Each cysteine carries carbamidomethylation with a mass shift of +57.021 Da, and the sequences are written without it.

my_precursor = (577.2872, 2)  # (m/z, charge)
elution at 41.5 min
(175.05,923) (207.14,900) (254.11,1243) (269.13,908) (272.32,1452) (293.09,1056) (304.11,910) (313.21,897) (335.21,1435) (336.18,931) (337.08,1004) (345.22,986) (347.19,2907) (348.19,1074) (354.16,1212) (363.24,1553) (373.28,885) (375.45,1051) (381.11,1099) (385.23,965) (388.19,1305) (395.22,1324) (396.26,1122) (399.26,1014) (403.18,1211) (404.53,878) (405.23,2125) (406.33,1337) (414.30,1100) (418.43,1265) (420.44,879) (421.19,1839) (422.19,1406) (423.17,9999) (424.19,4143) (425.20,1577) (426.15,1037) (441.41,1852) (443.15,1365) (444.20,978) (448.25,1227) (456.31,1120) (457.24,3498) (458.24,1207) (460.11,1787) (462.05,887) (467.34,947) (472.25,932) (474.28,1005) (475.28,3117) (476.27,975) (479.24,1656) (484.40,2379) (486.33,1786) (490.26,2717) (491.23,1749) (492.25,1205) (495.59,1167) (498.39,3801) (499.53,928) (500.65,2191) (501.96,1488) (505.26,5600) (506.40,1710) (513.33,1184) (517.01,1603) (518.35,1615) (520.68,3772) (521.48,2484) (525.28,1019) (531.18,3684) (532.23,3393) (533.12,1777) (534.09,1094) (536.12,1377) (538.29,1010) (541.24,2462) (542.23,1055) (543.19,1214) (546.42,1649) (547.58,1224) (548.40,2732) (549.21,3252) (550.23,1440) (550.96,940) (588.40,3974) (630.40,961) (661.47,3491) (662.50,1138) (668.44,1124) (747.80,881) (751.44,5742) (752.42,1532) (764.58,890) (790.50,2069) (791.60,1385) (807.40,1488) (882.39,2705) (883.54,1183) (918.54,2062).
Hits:
1. GTLMYLQGDR: near certain, 99%
Bonds covered: 6 of 9
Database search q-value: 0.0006
Source protein: MORN repeat-containing protein 1 (TCDM_02092, V5BX28)
Precursor neutral mass: 1152.560 Da
Annotated peaks:
347.19: y3
475.28: y4
588.40: y5
751.44: y6
882.39: y7
498.39: y8²⁺
403.18: b4
807.40: b7
457.24: y4-H2O
254.11: b3-H2O
385.23: b4-H2O
476.27: y4 isotope
752.42: y6 isotope
883.54: y7 isotope

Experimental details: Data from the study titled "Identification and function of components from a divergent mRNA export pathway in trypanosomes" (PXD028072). Sample: Trypanosoma cruzi Dm28c. Conditions of this sample: strain: Dm28c; treatment: pull-down bait TceIF4AIII. Cleavage enzyme: trypsin. Run on LTQ Orbitrap XL ETD. Fragment m/z values are accurate only to about 0.5.